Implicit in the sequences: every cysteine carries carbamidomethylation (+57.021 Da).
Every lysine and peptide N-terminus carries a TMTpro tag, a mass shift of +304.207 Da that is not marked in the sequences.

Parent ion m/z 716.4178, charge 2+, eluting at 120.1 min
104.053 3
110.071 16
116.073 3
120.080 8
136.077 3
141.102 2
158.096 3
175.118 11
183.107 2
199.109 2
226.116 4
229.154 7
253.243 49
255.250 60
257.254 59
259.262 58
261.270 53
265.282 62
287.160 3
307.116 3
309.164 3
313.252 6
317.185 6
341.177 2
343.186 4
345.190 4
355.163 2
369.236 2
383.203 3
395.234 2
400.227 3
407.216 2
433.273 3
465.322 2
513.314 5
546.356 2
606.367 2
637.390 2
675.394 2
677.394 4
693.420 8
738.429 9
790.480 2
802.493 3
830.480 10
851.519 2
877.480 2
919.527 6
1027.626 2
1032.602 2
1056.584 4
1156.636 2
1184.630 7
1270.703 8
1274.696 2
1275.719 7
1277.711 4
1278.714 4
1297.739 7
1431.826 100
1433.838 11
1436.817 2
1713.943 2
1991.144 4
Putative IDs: {"GLMALELPQR": 0.90}
Formula: C57[13C]7H111N15[15N]2O17S | Theoretical neutral mass: 1430.8240 Da | Species: Cricetulus griseus | Precursor neutral mass: 1430.821 Da | Residues the ladder does not order: G1-M3, P8-Q9
Marked peaks: prec = 1431.826 | y1 = 175.118 | b6 = 919.527 | y4 = 513.314 | b4 = 677.394 | immonium M = 104.053 | y3 = 400.227 | y3-NH3 = 383.203 | b5 = 790.480 | b7 = 1032.602 | b3 = 606.367

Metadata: Organism of origin: Cricetulus griseus. Sample conditions: run type: fraction series; strain: CHO-K1 GS; material: cells; extract: tryptic peptides, high pH reversed-phase fraction; fraction: fraction 3. Protease for the digest: trypsin. Analysis was carried out on timsTOF Pro.